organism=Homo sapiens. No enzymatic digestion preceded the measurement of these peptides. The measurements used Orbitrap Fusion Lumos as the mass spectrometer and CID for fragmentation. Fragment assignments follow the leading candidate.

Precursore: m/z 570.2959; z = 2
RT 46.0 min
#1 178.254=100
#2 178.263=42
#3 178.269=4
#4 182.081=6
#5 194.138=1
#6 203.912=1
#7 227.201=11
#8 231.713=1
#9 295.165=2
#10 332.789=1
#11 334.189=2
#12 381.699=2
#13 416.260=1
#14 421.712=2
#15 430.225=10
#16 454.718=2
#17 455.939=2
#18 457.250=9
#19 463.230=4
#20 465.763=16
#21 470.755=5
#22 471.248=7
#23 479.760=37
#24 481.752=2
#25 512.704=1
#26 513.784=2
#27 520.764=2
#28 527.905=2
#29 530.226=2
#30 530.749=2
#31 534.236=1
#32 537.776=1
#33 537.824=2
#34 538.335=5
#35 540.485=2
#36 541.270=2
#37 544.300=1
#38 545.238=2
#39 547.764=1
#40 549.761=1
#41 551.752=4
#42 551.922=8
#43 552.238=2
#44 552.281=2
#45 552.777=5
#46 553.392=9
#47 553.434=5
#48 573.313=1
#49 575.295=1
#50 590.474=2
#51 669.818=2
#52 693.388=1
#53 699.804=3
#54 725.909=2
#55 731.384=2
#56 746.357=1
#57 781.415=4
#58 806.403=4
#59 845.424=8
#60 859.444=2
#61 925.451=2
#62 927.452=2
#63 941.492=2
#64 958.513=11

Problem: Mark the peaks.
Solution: 182.081 -> y1, 295.165 -> y2, 806.403 -> y8, 520.764 -> y10++, 334.189 -> b3, 575.295 -> b6, 731.384 -> b8, 845.424 -> b9, 958.513 -> b10, 479.760 -> b10++, 925.451 -> y9-H2O, 463.230 -> y9-H2O++, 941.492 -> b10-NH3, 470.755 -> b10-H2O++, 471.248 -> b10-NH3++

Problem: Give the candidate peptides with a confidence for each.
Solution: VPHPGSVGNLY [99%]